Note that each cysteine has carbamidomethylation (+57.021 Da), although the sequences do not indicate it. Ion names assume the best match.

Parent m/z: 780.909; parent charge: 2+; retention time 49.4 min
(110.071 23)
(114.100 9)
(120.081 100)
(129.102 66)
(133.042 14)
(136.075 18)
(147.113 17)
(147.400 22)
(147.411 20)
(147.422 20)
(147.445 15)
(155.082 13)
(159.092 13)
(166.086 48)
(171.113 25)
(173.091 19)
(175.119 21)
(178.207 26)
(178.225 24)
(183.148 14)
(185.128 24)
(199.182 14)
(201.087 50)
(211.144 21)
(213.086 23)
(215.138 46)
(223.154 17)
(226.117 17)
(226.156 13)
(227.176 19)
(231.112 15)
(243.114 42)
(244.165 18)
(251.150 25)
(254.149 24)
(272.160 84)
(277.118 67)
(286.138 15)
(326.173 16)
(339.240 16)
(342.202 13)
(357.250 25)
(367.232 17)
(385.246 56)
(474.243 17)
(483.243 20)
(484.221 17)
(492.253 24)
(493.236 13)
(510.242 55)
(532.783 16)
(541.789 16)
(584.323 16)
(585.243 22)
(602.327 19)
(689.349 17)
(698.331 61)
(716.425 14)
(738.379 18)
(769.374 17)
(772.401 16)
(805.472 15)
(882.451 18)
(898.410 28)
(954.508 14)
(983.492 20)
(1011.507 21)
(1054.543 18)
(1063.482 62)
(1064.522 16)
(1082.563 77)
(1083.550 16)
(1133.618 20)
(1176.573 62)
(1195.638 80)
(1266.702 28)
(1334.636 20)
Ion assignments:
m/z 110.071: H immonium
m/z 120.081: F immonium
m/z 133.042: C(cam) immonium
m/z 166.086: y1
m/z 171.113: b2
m/z 173.091: int(AE-CO)
m/z 185.128: int(LA)
m/z 199.182: int(LL-CO)
m/z 201.087: int(AE)
m/z 215.138: int(TL)
m/z 227.176: int(LL)
m/z 244.165: a3
m/z 254.149: b3-H2O
m/z 272.160: b3
m/z 277.118: y2-H2O
m/z 357.250: a4
m/z 367.232: b4-H2O
m/z 385.246: b4
m/z 474.243: int(LLCS)
m/z 483.243: b9-H2O 2+
m/z 492.253: b9 2+
m/z 532.783: b10-H2O 2+
m/z 541.789: b10 2+
m/z 689.349: b13-H2O 2+
m/z 772.401: prec-NH3 2+
m/z 983.492: b9
m/z 1063.482: y9
m/z 1082.563: b10
m/z 1083.550: b10 13C
m/z 1176.573: y10
m/z 1195.638: b11
m/z 1266.702: b12
Likeliest peptide: IGTLLCSTHVLAEF - confident
Modifications: only the fixed ones; Formula: C70H113N17O21S; Explained intensity: 55%; Backbone bonds with an ion: 9 of 13; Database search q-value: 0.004; Observed mass: 1559.803 Da; Residues the ladder does not order: I1-G2, C6-H9

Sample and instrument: Recorded for this sample: run type: standard; material: synthetic tryptic peptide pool. Acquired on Orbitrap Fusion ETD with HCD. Sample: chemically synthesised peptides.